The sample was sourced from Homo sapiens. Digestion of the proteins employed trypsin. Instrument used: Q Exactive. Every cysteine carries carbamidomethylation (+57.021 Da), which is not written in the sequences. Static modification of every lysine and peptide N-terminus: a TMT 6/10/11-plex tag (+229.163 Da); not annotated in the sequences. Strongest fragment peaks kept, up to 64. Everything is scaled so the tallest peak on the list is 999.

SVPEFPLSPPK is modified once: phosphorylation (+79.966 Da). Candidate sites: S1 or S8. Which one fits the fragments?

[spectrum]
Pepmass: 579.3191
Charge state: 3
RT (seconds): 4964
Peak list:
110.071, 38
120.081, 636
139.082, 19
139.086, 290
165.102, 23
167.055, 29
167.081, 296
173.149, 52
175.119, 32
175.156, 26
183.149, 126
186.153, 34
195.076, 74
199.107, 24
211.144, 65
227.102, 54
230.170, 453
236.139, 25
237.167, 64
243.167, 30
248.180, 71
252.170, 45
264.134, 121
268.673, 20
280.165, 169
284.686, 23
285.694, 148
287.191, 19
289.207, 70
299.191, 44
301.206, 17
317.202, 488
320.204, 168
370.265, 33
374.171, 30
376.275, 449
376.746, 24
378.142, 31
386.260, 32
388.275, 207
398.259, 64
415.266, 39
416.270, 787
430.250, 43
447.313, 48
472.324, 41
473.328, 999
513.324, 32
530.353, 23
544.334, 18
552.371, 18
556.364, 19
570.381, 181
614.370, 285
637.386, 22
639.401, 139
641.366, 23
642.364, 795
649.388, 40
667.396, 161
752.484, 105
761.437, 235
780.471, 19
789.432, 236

The modification is located at S8, i.e. SVPEFPLS[+79.9663]PPK. Localization to S8 is in line with b(1) at 317.202, b(2) at 416.270 and b(4) at 642.364; localization to S1 is not.

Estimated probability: 0.99
What each peak is: 120.08 = F immonium, 183.15 = internal PL-CO, 199.11 = internal PE-CO, 211.14 = internal PL, 227.10 = internal PE, 230.17 = tag ion, 237.17 = y(2)++, 285.69 = y(3)++, 289.21 = a(1), 317.20 = b(1), 320.20 = y(4)-H3PO4++, 374.17 = internal PEF, 376.28 = y(1), 376.75 = y(5)-H3PO4++, 378.14 = internal PLS[+79.9663], 388.28 = a(2), 398.26 = b(2)-H2O, 416.27 = b(2), 473.33 = y(2), 513.32 = b(3), 552.37 = y(3)-H2O, 570.38 = y(3), 614.37 = a(4), 639.40 = y(4)-H3PO4, 642.36 = b(4), 752.48 = y(5)-H3PO4, 761.44 = a(5), 789.43 = b(5)